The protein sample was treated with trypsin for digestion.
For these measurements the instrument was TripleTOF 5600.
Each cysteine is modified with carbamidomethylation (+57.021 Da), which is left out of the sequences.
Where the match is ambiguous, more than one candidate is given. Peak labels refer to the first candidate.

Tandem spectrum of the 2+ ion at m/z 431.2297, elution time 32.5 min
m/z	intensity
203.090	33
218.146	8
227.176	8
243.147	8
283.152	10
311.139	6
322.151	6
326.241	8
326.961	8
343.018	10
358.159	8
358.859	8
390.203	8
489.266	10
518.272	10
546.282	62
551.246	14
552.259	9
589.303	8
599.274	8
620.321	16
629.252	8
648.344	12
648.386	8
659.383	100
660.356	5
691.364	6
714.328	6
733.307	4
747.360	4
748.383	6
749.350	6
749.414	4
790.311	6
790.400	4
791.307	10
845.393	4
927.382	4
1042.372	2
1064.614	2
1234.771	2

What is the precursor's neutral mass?
The expression (m/z − 1.00728) × 2 evaluates to 860.445 Da.

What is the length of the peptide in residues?
Number of residues: 9.

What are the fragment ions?
218.146 (y2); 390.203 (y4); 489.266 (y5); 546.282 (y6); 659.383 (y7); 790.400 (y8)

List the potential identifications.
AMLGVGDAK
Posterior probability: 99%

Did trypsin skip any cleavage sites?
There are none.

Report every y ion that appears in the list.
y2, y4, y5, y6, y7 and y8.

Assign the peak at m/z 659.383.
Ion y7 is the peak at m/z 659.383: the last 7 residues (LGVGDAK), charge 1+.